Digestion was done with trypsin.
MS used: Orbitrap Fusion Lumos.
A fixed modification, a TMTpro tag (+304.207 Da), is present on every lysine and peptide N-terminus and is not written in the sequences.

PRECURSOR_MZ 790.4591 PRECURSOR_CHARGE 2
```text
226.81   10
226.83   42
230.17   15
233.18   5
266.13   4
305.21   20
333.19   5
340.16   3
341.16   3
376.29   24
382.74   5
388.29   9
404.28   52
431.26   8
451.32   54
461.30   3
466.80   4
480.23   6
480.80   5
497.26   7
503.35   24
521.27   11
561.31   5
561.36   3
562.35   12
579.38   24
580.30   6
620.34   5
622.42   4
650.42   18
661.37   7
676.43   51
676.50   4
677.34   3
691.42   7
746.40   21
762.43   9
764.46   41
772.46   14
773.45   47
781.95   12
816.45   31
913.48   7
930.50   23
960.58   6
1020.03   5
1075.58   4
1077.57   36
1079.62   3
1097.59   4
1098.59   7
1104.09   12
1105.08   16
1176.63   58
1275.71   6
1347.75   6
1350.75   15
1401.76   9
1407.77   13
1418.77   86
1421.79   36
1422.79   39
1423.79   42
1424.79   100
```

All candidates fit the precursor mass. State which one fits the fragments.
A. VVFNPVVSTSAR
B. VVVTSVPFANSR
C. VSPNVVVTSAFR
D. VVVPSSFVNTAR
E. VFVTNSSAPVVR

A, that is, VVFNPVVSTSAR. Matching b and y ions: 12 for A, 4 for B, 2 for C, 4 for D and 4 for E.

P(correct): 99%
Interpreted peaks: 1176.63 (y11); 404.28 (b1); 764.46 (b4); 1077.57 (y10); 816.45 (y8); 503.35 (b2); 376.29 (a1); 930.50 (y9); 305.21 (whole tag); 650.42 (b3); 781.95 (precursor-NH3^2+); 521.27 (y5); 960.58 (b6); 333.19 (y3); 620.34 (y6); 622.42 (a3)